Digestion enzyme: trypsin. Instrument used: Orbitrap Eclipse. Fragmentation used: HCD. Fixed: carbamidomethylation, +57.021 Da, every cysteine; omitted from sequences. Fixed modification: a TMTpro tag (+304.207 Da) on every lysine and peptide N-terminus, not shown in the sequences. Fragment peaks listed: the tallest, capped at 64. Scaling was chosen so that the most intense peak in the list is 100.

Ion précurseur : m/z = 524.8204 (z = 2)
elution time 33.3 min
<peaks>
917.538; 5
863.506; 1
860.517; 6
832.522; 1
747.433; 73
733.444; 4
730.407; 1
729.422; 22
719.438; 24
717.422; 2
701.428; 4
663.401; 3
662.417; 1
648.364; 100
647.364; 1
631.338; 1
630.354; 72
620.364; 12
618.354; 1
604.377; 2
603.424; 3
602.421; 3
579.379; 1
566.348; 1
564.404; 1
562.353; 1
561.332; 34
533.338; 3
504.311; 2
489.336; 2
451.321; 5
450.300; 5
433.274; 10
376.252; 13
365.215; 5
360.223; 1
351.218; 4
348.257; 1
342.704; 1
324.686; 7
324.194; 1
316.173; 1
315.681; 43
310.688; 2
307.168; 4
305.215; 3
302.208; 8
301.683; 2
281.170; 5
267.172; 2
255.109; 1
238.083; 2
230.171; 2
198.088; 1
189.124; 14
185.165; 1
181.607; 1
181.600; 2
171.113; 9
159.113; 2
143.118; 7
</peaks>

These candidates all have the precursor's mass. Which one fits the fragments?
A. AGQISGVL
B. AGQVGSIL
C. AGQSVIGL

Choice C (AGQSVIGL). Count of matched b and y ions: 4 for A, 5 for B and 9 for C.

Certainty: high, 99%
Assignments:
- 171.113: y2-18
- 189.124: y2
- 302.208: y3
- 305.215: intact tag
- 348.257: a1
- 376.252: b1
- 433.274: b2
- 533.338: a3
- 561.332: b3
- 630.354: b4-18
- 631.338: b4-17
- 648.364: b4
- 719.438: a5
- 729.422: b5-18
- 730.407: b5-17
- 747.433: b5
- 832.522: a6
- 860.517: b6
- 917.538: b7